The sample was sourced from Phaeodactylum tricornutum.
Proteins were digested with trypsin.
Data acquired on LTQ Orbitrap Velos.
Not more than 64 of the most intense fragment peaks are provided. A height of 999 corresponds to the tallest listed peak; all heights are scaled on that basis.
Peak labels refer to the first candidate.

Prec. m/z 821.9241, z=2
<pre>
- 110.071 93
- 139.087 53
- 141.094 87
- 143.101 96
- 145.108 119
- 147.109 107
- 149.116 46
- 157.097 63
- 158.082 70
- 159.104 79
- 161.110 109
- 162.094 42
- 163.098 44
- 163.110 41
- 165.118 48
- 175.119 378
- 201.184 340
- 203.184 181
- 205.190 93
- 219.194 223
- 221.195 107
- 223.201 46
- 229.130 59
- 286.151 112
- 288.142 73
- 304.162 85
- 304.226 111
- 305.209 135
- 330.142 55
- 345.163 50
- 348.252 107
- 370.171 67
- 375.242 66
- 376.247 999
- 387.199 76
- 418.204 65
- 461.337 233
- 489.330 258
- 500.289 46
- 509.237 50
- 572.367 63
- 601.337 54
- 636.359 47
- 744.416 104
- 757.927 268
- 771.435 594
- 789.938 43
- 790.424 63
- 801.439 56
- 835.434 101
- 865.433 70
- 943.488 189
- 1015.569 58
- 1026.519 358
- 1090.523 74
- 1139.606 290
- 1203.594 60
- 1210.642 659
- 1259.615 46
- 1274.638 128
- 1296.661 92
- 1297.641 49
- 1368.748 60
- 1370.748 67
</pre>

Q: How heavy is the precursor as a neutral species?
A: Using (m/z − 1.00728) × 2, the mass is 1641.834 Da.

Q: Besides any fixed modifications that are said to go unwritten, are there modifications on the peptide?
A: Yes; an iTRAQ 8-plex tag on the N-terminus, oxidation on M3 and oxidation on M10.

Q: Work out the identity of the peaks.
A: 175.119 (y1); 304.162 (y2); 835.434 (y7); 376.247 (b1); 489.330 (b2); 636.359 (b3); 865.433 (b6); 286.151 (y2-H2O); 387.199 (y3-CH4SO); 771.435 (y7-CH4SO); 1203.594 (y11-CH4SO); 572.367 (b3-CH4SO); 744.416 (b5-CH4SO); 801.439 (b6-CH4SO); 1015.569 (b8-CH4SO); 348.252 (a1); 461.337 (a2); 305.209 (tag ion)

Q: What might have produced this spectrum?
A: [iTRAQ8plex]-AIM[Oxidation]GDGLTIM[Oxidation]ER, 99%

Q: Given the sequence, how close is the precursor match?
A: Taking 821.9259 as the calculated m/z, the error equals -2.2 ppm.

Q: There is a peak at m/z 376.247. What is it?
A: It is b1 at m/z 376.247: the first residue (A), charge 1+.

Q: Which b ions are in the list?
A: b1, b2, b3 and b6.

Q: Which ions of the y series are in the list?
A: y1, y2 and y7.